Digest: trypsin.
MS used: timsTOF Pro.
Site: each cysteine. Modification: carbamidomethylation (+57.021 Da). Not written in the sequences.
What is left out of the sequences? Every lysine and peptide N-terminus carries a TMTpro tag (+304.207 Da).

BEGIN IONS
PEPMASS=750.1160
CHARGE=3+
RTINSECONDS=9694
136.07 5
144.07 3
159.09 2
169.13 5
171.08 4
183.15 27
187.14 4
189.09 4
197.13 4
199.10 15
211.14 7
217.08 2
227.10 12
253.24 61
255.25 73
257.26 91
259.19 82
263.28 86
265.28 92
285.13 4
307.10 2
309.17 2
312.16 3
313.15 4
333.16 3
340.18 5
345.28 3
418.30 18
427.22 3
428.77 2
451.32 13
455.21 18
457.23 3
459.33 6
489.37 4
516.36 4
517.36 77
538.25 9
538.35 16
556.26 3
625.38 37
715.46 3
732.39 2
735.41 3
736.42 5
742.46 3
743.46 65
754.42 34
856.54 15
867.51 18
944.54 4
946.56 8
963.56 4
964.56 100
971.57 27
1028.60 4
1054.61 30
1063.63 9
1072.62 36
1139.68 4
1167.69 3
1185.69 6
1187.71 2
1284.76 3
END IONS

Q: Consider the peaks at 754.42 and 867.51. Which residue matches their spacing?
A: Peak-to-peak difference 113.09; matches leucine or isoleucine (L/I), residue mass 113.08.

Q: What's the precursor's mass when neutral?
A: 2247.326 Da, found by subtracting 1.00728 from the m/z and multiplying the difference by 3.

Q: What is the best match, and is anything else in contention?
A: {"LVPELDTIVPLESSK": "firm"}

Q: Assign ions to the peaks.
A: int(PL-CO) = 183.15, int(VP) = 197.13, int(PL) = 211.14, int(DT) = 217.08, int(PE) = 227.10, int(PEL) = 340.18, b1 = 418.30, int(PLES) = 427.22, y1 = 451.32, int(PELD) = 455.21, a2 = 489.37, b2 = 517.36, y2 = 538.35, int(PELDT) = 556.26, y3 = 625.38, a4 = 715.46, y4-H2O = 736.42, b4 = 743.46, y4 = 754.42, b5 = 856.54, y5 = 867.51, y6-H2O = 946.56, y6 = 964.56, b6 = 971.57, b7-H2O = 1054.61, y7 = 1063.63, b7 = 1072.62, b8-H2O = 1167.69, b8 = 1185.69, b9 = 1284.76

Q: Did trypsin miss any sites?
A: There are none.

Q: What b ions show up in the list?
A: b1, b2, b4, b5, b6, b7, b8 and b9.

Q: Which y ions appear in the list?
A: y1, y2, y3, y4, y5, y6 and y7.